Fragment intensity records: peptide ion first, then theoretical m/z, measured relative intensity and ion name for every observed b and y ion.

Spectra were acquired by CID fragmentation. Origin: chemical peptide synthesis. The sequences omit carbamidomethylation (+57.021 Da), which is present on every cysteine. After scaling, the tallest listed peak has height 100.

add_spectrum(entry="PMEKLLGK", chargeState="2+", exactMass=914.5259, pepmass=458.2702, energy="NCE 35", moz=[147.113,204.134,229.101,279.702,300.165,317.218,344.224,356.707,358.143,385.217,409.744,430.302,486.238,558.397,599.322,687.440,712.406,769.428,818.480], i=[2,12,18,1,1,9,1,1,11,1,11,12,7,17,8,100,23,10,42], assignment=["y(1)","y(2)","b(2)","y(5)++","b(5)++","y(3)","y(6)++","b(6)++","b(3)","b(7)++","y(7)++","y(4)","b(4)","y(5)","b(5)","y(6)","b(6)","b(7)","y(7)"])

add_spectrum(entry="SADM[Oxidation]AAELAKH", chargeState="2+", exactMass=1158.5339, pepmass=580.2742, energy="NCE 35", moz=[274.103,284.172,299.171,355.209,370.208,421.139,443.726,468.293,492.176,501.240,536.758,563.213,597.336,668.373,692.256,739.410,805.340,876.377,886.445,1001.472,1004.472,1072.509], i=[15,14,1,16,2,10,58,30,18,100,12,10,26,51,15,46,18,38,11,11,18,1], assignment=["b(3)","y(2)","y(5)++","y(3)","y(7)++","b(4)","y(8)++","y(4)","b(5)","y(9)++","y(10)++","b(6)","y(5)","y(6)","b(7)","y(7)","b(8)","b(9)","y(8)","y(9)","b(10)","y(10)"])

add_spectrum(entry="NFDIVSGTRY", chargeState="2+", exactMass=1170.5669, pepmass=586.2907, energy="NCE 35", moz=[182.081,262.119,292.145,338.182,377.146,398.222,439.230,490.230,495.754,496.251,529.269,583.283,589.298,676.330,682.352,733.352,795.436,834.399,910.463,990.500,1057.531], i=[8,27,1,9,26,1,7,42,100,100,3,1,1,16,68,2,15,4,38,29,1], assignment=["y(1)","b(2)","y(5)++","y(2)","b(3)","y(7)++","y(3)","b(4)","b(9)++","y(4)","y(9)++","y(5)","b(5)","b(6)","y(6)","b(7)","y(7)","b(8)","y(8)","b(9)","y(9)"])